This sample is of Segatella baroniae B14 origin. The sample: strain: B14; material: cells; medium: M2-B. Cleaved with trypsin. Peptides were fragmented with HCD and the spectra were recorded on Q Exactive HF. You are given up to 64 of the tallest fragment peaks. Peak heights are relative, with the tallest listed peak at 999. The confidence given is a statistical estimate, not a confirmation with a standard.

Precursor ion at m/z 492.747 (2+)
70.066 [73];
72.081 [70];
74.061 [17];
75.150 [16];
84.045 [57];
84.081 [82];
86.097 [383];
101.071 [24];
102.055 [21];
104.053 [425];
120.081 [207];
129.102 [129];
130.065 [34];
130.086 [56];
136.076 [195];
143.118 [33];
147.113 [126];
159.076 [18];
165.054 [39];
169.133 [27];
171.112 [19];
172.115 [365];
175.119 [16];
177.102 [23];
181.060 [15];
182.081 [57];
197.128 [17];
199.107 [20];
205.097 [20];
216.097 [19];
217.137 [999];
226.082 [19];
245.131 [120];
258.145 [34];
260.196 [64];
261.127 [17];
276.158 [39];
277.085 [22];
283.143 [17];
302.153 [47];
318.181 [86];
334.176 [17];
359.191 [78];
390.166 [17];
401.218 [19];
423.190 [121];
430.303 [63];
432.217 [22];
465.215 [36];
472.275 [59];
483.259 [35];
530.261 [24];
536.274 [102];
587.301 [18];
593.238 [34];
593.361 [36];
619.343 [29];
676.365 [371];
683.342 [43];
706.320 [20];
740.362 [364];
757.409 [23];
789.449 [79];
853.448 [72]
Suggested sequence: MLGFLM(ox)EK, probability 99%
Modified residues: oxidation on M6
Calculated mass: 983.4820 Da
Backbone bonds with an ion: 7 of 7
Source protein: Phosphoglycerate kinase (pgk, D8DY78)
Position in protein: 186-193
Protein's organism: Segatella baroniae
Measured neutral mass: 983.479 Da
Stretches of unproven order: none
Peak assignments: 147.113 is y1, 276.158 is y2, 423.190 is y3, 536.274 is y4, 683.342 is y5, 740.362 is y6, 853.448 is y7, 245.131 is b2, 302.153 is b3, 129.102 is y1-H2O, 130.086 is y1-NH3, 258.145 is y2-H2O, 359.191 is y3-CH4SO, 472.275 is y4-CH4SO, 619.343 is y5-CH4SO, 676.365 is y6-CH4SO, 789.449 is y7-CH4SO, 217.137 is a2, 143.118 is internal LG-CO, 171.112 is internal LG, 177.102 is internal GF-CO, 205.097 is internal GF, 261.127 is internal LM(ox), 277.085 is internal M(ox)E, 318.181 is internal LGF, 390.166 is internal LM(ox)E, 465.215 is internal GFLM(ox), 84.045 is immonium E-H2O, 84.081 is immonium K-NH3, 86.097 is immonium L/I, 102.055 is immonium E, 104.053 is immonium M, 120.081 is immonium F